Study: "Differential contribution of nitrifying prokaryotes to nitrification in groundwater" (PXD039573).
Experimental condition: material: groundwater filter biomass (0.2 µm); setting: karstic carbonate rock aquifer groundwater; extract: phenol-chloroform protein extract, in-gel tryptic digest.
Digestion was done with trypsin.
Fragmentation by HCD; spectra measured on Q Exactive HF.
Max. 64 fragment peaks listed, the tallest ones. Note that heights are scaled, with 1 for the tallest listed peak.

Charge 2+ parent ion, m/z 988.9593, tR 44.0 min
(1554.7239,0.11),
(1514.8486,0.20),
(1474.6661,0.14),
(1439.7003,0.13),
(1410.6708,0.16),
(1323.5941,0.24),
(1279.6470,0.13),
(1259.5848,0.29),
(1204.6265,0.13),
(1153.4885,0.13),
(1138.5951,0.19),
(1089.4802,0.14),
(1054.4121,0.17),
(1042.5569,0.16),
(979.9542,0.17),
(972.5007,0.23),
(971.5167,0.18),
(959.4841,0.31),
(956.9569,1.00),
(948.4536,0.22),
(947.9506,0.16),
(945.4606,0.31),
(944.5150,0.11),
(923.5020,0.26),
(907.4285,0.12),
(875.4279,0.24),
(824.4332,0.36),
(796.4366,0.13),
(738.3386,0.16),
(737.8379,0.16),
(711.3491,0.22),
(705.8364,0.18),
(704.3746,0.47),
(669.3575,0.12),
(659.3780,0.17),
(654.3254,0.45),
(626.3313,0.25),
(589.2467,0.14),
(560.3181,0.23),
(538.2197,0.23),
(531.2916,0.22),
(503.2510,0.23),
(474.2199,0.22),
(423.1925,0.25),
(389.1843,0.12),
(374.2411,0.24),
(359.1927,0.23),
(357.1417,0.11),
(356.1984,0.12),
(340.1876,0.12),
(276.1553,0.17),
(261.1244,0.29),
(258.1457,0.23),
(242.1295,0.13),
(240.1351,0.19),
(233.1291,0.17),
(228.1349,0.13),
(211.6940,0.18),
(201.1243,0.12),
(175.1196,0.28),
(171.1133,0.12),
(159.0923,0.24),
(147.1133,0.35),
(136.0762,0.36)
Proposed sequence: unidentified
Neutral mass: 1975.904 Da